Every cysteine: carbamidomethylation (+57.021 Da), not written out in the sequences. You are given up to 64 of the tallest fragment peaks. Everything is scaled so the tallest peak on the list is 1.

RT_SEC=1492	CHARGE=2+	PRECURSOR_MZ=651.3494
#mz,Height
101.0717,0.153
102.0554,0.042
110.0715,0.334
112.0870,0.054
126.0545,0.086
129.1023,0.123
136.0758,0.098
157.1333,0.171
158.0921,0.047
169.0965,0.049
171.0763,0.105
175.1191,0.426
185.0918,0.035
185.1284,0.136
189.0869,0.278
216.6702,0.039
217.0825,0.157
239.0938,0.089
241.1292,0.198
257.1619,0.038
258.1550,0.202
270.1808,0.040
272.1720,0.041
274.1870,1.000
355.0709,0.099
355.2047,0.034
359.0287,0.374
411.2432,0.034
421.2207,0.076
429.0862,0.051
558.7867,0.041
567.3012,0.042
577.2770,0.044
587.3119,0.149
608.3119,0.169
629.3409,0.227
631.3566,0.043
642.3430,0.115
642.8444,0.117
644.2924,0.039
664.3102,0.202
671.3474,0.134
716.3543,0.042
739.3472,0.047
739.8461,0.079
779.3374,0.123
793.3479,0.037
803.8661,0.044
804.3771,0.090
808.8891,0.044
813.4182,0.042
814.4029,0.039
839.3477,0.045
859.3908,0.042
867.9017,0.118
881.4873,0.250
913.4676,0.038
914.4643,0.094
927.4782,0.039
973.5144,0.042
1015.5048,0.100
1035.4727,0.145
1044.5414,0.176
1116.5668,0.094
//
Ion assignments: {"immonium R-NH3": 112.0870, "immonium Y": 136.0758, "y1-NH3": 158.0921, "y1": 175.1191, "b2-NH3": 241.1292, "b2": 258.1550, "b3": 421.2207, "b5": 631.3566, "precursor-H2O++": 642.3430, "precursor-NH3++": 642.8444, "y7": 671.3474, "y9": 881.4873, "b9": 973.5144, "y10": 1044.5414}
Call: TRYPLPTSGPGR - 90%
PTMs: none
Molecular formula: C57H92N18O17
Theoretical neutral mass: 1300.6888 Da
Backbone bonds with an ion: 5 of 11
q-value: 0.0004
Measured neutral mass: 1300.684 Da

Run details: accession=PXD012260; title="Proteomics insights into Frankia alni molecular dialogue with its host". The sample is from Frankia alni ACN14a. Sample conditions: strain: ACN14a. The enzyme used for digestion was trypsin. Instrument for these spectra: Q Exactive.